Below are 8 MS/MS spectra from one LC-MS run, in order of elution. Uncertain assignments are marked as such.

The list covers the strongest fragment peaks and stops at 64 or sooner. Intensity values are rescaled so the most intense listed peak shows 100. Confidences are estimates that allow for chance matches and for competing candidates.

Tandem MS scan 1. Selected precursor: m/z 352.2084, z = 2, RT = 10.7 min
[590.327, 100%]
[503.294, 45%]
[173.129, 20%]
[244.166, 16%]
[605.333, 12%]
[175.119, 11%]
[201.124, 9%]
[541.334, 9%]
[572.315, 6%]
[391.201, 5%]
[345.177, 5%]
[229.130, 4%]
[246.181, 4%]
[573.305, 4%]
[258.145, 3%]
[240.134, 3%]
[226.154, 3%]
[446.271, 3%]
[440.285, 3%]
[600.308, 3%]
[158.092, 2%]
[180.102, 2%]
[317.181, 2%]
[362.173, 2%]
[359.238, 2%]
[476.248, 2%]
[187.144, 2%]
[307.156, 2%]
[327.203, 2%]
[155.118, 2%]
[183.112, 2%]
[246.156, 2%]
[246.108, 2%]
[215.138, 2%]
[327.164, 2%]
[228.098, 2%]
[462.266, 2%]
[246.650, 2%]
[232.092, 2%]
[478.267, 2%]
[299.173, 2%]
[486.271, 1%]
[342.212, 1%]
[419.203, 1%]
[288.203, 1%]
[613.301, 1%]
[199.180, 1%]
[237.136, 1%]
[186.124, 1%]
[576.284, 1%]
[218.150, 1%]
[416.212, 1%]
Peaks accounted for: 175.119 is y1, 246.156 is y2, 359.238 is y3, 446.271 is y4, 503.294 is y5, 590.327 is y6, 201.124 is b2, 258.145 is b3, 345.177 is b4, 158.092 is y1-NH3, 229.130 is y2-NH3, 342.212 is y3-NH3, 486.271 is y5-NH3, 572.315 is y6-H2O, 573.305 is y6-NH3, 183.112 is b2-H2O, 240.134 is b3-H2O, 327.164 is b4-H2O, 173.129 is a2, 317.181 is a4, 232.092 is int(SGS)
Rank 1: ISGSLAR (firm, 99%)
Theoretical neutral mass: 702.4024 Da
Bond coverage: 6 of 6
Neutral mass: 702.402 Da
Residues the ladder does not order: none

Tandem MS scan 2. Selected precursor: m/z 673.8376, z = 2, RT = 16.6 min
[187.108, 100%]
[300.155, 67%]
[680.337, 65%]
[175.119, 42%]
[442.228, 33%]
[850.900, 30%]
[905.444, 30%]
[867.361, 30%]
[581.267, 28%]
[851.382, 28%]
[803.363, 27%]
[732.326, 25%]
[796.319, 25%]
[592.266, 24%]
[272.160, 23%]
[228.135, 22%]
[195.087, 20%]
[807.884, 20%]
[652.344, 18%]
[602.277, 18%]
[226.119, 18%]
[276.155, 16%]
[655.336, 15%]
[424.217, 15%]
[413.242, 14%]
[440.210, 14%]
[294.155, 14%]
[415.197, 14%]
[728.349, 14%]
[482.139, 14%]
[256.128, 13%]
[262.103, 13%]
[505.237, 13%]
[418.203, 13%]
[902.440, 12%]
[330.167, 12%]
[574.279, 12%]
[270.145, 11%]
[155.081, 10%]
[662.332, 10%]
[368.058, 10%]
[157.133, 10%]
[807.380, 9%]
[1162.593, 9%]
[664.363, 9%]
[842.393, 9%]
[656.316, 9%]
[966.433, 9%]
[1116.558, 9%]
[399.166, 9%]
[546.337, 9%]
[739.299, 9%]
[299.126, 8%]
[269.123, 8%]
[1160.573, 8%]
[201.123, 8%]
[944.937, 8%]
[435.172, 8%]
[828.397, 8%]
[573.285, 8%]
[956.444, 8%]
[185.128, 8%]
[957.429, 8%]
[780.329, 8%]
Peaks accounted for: 187.108 is y2, 442.228 is y5, 195.087 is b2, 294.155 is b3, 581.267 is b6, 680.337 is b7, 905.444 is b9, 1160.573 is b12, 270.145 is y3-H2O, 424.217 is y5-H2O, 662.332 is b7-H2O, 652.344 is a7, 256.128 is int(PGT), 272.160 is int(VTA), 440.210 is int(DVPQ)
Rank 1: GHVTADVPQPGTPA (good, 85%) / anything else (speculative, 15%)
Theoretical neutral mass: 1345.6626 Da
Bond coverage: 6 of 13
Neutral mass: 1345.661 Da
Residues the ladder does not order: G1-H2, T4-D6, P8-Q9, P10-T12, P13-A14

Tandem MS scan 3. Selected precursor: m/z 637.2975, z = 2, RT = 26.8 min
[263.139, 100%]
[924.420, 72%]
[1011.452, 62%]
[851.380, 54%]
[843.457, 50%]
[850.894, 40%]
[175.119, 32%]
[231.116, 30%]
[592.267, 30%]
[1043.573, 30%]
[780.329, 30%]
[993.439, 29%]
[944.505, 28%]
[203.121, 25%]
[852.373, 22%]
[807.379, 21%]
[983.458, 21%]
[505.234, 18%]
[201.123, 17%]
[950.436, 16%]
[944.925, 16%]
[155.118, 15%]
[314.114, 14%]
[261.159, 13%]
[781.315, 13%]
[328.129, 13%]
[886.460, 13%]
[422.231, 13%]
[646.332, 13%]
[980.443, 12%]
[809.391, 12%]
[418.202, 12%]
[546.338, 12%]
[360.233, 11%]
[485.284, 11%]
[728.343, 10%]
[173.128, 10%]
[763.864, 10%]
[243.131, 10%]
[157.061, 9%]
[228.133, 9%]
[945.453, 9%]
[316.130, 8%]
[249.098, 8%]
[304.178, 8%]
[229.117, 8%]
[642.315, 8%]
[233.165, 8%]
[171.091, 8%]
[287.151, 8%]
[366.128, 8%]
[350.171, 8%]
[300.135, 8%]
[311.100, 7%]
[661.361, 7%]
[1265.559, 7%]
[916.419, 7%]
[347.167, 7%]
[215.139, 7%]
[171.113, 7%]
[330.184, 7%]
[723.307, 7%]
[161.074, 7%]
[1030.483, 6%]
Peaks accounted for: 263.139 is y2, 350.171 is y3, 304.178 is b2, 646.332 is b6, 809.391 is b7, 924.420 is b8, 1011.452 is b9, 287.151 is b2-NH3, 993.439 is b9-H2O, 983.458 is a9, 366.128 is int(YDS)
Rank 1: FRPSSAYDSPF (firm, 99%)
Theoretical neutral mass: 1272.5775 Da
Bond coverage: 5 of 10
Neutral mass: 1272.580 Da
Residues the ladder does not order: F1-R2, P3-A6, P10-F11

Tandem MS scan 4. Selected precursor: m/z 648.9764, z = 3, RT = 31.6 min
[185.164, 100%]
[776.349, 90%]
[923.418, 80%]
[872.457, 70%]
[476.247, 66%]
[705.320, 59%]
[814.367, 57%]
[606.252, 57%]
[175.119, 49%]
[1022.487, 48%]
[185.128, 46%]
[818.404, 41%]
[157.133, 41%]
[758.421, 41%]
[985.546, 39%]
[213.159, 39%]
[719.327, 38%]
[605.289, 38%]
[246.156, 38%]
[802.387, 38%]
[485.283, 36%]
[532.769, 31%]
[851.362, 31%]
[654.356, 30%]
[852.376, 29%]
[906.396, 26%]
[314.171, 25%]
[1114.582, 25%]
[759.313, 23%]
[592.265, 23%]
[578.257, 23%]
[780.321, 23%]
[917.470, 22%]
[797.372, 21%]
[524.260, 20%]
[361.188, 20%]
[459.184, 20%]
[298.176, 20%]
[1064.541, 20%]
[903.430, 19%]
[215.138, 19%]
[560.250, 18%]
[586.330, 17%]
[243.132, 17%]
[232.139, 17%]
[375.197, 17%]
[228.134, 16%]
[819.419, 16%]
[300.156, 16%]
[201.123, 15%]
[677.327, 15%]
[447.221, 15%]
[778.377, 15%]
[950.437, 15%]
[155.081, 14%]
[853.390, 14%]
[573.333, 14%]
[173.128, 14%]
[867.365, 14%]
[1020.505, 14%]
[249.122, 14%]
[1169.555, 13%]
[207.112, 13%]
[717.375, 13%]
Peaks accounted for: 175.119 is y1, 246.156 is y2, 375.197 is y3, 476.247 is y4, 605.289 is y5, 719.327 is y6, 776.349 is y7, 578.257 is y14^3, 213.159 is b2, 923.418 is b7, 1022.487 is b8, 1169.555 is b9, 759.313 is y7-NH3, 906.396 is y8-NH3, 185.164 is a2
Rank 1: VLPYMD[Carbamidomethyl]FVFGNETEAR (tentative, 40%) / VLPYM[Carbamidomethyl]DFVFGNETEAR (speculative, 20%) / [Carbamidomethyl]-VLPYMDFVFGNETEAR (speculative, 15%) / anything else (speculative, 25%)
Neutral mass: 1943.907 Da

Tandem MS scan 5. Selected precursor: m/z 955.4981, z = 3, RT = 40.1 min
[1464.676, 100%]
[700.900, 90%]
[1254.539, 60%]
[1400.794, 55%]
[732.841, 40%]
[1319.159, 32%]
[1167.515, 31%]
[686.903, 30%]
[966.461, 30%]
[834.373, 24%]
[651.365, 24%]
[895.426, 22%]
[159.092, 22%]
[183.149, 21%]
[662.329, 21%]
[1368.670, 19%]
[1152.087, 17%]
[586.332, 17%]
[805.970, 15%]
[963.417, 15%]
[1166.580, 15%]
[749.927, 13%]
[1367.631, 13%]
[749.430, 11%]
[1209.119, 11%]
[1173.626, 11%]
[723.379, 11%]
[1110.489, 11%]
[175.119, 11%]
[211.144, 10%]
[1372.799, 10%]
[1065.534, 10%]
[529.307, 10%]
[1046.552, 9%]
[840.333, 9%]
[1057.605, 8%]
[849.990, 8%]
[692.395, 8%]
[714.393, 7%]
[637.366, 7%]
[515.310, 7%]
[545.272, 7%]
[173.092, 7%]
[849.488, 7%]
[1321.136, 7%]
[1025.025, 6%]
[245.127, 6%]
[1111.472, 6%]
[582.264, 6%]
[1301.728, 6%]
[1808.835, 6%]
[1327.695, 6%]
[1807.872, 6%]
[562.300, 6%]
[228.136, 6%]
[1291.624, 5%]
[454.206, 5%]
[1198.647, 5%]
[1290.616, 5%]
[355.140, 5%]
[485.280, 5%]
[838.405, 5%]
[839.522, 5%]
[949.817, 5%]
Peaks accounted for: 175.119 is y1, 662.329 is y5, 834.373 is y7, 963.417 is y8, 1110.489 is y9, 1167.515 is y10, 1254.539 is y11, 1367.631 is y12, 1464.676 is y13, 732.841 is y13^2, 1807.872 is y16, 1152.087 is y20^2, 1209.119 is y21^2, 1319.159 is y23^2, 1368.670 is y24^2, 562.300 is b5, 1057.605 is b9, 529.307 is b9^2, 1301.728 is b11, 651.365 is b11^2, 1400.794 is b12, 700.900 is b12^2, 749.430 is b13^2, 805.970 is b14^2, 849.488 is b15^2, 895.426 is y16-H2O^2, 211.144 is b2-NH3, 545.272 is b5-NH3, 692.395 is b12-NH3^2, 1372.799 is a12, 949.817 is parent-NH3^3, 245.127 is int(PF), 749.927 is b13^2+i, 849.990 is b15^2+i
Rank 1: KVGYNPDK[Trimethyl]IPFVPISGFEGDNMIER (fair, 65%) / anything else (speculative, 35%)
Neutral mass: 2863.472 Da

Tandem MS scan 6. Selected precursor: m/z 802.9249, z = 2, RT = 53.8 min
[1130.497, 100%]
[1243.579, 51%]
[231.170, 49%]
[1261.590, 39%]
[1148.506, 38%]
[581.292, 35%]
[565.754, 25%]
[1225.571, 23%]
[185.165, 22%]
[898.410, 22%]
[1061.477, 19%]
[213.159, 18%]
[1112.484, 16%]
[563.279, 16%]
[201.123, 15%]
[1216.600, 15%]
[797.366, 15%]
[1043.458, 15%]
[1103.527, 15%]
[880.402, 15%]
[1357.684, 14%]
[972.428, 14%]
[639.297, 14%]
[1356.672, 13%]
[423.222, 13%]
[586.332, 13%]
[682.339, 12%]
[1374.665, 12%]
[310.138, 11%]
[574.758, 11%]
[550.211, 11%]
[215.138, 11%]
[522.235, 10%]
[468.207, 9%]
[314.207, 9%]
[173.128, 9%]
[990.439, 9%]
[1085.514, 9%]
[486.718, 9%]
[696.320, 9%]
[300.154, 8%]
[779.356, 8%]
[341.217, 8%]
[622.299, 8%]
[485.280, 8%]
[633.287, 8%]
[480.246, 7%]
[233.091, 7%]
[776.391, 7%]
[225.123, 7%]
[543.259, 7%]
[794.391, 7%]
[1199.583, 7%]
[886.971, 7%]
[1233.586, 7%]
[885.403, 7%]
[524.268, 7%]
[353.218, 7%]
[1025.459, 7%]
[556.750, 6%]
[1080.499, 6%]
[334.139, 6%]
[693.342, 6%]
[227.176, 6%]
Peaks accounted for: 231.170 is y2, 468.207 is b5, 581.292 is b6, 682.339 is b7, 797.366 is b8, 898.410 is b9, 1061.477 is b10, 1148.506 is b11, 1261.590 is b12, 1374.665 is b13, 213.159 is y2-H2O, 563.279 is b6-H2O, 779.356 is b8-H2O, 880.402 is b9-H2O, 1043.458 is b10-H2O, 1130.497 is b11-H2O, 1243.579 is b12-H2O, 1356.672 is b13-H2O, 173.128 is int(SL-CO), 201.123 is int(SL), 215.138 is int(IT), 227.176 is int(LL), 310.138 is int(PPD), 314.207 is int(SLL), 423.222 is int(PPDI), 524.268 is int(PPDIT), 639.297 is int(PPDITD), 1357.684 is b13-H2O+i
Rank 1: TGPPDITDTYSLLVL (firm, 99%)
Theoretical neutral mass: 1603.8345 Da
Bond coverage: 9 of 14
Neutral mass: 1603.835 Da
Residues the ladder does not order: T1-D5, V14-L15

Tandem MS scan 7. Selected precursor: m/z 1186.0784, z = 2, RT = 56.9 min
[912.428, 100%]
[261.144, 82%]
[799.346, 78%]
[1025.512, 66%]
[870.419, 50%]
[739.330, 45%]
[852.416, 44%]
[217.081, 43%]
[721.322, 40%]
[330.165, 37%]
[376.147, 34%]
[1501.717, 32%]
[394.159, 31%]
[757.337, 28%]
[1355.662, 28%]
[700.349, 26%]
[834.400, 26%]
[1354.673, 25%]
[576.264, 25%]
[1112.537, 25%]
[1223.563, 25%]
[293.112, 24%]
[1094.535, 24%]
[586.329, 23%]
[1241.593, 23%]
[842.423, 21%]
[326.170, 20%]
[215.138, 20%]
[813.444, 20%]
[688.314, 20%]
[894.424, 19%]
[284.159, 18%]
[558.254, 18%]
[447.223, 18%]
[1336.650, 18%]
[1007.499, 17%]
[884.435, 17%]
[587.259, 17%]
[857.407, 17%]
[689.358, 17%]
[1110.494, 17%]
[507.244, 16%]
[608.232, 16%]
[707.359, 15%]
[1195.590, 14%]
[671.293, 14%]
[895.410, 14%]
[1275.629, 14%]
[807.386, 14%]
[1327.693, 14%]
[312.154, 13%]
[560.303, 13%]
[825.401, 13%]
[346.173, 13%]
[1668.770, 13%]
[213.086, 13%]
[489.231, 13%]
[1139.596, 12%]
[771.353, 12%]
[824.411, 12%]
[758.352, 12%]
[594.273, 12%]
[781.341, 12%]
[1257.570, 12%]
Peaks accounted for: 261.144 is y2, 1501.717 is y13, 293.112 is b2, 394.159 is b3, 507.244 is b4, 594.273 is b5, 757.337 is b6, 870.419 is b7, 1195.590 is b10, 1668.770 is b14, 813.444 is y7-H2O, 376.147 is b3-H2O, 489.231 is b4-H2O, 576.264 is b5-H2O, 739.330 is b6-H2O, 852.416 is b7-H2O, 842.423 is a7, 312.154 is int(LSE-H2O), 326.170 is int(LPD), 330.165 is int(LSE)
Rank 1: YETLSYLPDLSEEQLLSEIE (good, 90%)
Theoretical neutral mass: 2370.1366 Da
Bond coverage: 9 of 19
Protein match: Ribulose bisphosphate carboxylase small subunit, chloroplastic (LOC107771723, Q84QE5)
Neutral mass: 2370.142 Da
Residues the ladder does not order: Y1-E2, P8-L10, S11-Q14, L15-E18, I19-E20

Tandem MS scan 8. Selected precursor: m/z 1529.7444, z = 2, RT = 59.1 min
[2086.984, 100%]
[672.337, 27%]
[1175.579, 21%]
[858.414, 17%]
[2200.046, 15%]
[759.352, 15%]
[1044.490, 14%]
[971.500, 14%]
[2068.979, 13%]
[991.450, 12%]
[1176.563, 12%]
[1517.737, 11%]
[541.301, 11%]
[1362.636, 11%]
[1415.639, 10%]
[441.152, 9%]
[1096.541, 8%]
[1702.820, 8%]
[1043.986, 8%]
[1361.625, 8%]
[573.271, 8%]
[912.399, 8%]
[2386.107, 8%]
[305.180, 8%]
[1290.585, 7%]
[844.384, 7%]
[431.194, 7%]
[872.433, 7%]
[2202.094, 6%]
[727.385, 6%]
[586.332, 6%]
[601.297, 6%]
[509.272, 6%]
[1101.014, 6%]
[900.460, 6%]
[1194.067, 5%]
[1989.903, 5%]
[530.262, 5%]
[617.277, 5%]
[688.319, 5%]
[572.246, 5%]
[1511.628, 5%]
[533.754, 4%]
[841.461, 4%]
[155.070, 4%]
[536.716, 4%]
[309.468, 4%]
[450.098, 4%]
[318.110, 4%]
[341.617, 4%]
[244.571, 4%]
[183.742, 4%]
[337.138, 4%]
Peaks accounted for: 305.180 is y3, 509.272 is y5, 844.384 is y8, 991.450 is y9, 1175.579 is y11, 1290.585 is y12, 1361.625 is y13, 1517.737 is y15, 759.352 is y15^2, 1702.820 is y17, 1989.903 is y20, 2086.984 is y21, 1043.986 is y21^2, 2200.046 is y22, 318.110 is b3, 431.194 is b4, 530.262 is b5, 601.297 is b6, 672.337 is b7, 858.414 is b8, 971.500 is b9, 2386.107 is b24, 2068.979 is y21-H2O, 1044.490 is y21^2+i, 1362.636 is y13+i
Rank 1: MDALVAAWLPGTEGQGVADALFGDYGFTGK isolated at M+1 (firm, 99%)
Theoretical neutral mass: 3056.4590 Da
Bond coverage: 18 of 29
Neutral mass: 3057.474 Da (M+1 peak)
Residues the ladder does not order: M1-A3, G11-E13, G14-Q15, G16-V17, A20-L21, G23-D24, G26-F27, T28-K30

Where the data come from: The sample comes from Nicotiana benthamiana. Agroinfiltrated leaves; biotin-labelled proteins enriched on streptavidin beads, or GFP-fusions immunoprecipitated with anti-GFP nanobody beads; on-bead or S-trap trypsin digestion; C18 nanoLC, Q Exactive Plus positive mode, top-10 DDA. Proteins were subjected to digestion with trypsin. Ion dissociation was performed by HCD.